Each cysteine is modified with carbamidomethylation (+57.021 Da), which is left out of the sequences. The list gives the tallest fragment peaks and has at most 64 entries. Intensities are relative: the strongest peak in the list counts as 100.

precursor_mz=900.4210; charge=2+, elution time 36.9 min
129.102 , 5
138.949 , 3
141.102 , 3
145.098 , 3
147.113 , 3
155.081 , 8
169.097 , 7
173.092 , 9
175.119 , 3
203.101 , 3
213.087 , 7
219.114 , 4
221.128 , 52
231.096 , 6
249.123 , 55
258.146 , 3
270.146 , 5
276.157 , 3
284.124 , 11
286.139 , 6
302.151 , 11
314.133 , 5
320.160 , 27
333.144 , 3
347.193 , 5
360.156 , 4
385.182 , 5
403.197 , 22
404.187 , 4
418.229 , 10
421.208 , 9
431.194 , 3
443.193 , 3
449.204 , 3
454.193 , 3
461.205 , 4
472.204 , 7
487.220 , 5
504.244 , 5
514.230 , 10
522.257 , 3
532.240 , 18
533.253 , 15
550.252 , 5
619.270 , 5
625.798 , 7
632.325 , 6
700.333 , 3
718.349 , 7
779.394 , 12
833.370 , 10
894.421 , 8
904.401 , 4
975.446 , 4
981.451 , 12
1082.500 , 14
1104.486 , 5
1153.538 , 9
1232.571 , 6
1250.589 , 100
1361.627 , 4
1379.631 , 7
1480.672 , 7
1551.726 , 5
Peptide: TFATEPATSDFVDAAEK
Probability correct: 99%
Modified residues: none
Formula: C79H118N18O30
Precursor mass error: +0.7 ppm
Interpreted peaks: y1 +K = 147.11 | y2 +E = 276.16 | y3 +A = 347.19 | y4 +A = 418.23 | y5 +D = 533.25 | y6 +V = 632.33 | y7 +F = 779.39 | y8 +D = 894.42 | y9 +S = 981.45 | y10 +T = 1082.50 | y11 +A = 1153.54 | y12 +P = 1250.59 | y12++ = 625.80 | y13 +E = 1379.63 | y14 +T = 1480.67 | y15 +A = 1551.73 | b2 +TF = 249.12 | b3 +A = 320.16 | b4 +T = 421.21 | b5 +E = 550.25 | y1-H2O = 129.10 | y2-H2O = 258.15 | y12-H2O = 1232.57 | y13-H2O = 1361.63 | b3-H2O = 302.15 | b4-H2O = 403.20 | b5-H2O = 532.24 | b7-H2O = 700.33 | a2 = 221.13 | a5 = 522.26 | int. PA-CO = 141.10 | int. AT-CO = 145.10 | int. AT-H2O = 155.08 | int. PA = 169.10 | int. AT = 173.09 | int. TE-CO = 203.10 | int. TE-H2O = 213.09 | int. FA = 219.11 | int. TE = 231.10 | int. PAT = 270.15 | int. VDA = 286.14 | int. FATE = 449.20 | int. PATSD = 472.20 | int. PATSDF = 619.27

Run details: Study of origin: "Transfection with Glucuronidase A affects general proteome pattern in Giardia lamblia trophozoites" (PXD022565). The sample originates from Giardia duodenalis assemblage B. Sample conditions: strain: WBC6; material: trophozoites; genotype: wild type (untransfected); medium: modified TYI-S-33. Digestion enzyme: trypsin. Recorded with HCD fragmentation (instrument: Q Exactive HF).